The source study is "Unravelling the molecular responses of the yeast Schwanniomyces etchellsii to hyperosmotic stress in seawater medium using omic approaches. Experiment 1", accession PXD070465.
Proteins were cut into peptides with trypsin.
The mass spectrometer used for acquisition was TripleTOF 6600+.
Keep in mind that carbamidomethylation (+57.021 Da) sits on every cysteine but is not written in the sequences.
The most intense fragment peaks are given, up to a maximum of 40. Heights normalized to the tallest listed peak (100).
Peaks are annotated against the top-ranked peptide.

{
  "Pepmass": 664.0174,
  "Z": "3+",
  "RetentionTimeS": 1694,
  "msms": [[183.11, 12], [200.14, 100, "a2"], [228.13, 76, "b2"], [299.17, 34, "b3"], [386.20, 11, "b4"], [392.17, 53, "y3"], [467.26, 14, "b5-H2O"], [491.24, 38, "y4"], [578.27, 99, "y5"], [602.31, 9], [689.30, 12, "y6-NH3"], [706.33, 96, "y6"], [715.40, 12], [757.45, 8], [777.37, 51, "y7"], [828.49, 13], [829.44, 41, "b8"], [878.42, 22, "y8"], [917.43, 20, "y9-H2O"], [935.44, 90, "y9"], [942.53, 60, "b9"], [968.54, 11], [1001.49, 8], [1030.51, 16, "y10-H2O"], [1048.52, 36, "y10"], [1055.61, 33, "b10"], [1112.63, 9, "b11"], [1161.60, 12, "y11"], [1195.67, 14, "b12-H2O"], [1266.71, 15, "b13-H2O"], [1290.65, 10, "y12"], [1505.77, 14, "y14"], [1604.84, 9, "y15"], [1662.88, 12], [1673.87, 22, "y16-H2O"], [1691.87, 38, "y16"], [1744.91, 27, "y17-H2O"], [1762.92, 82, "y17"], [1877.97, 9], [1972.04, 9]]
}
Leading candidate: NLASVSKEILGTAQSVGCR 99%
Mods: only the fixed ones
Molecular formula: C82H144N26O29S
Theoretical neutral mass: 1989.0313 Da
Mass error: -0.5 ppm
Stretches of unproven order: N1-L2, S6-K7, G17-R19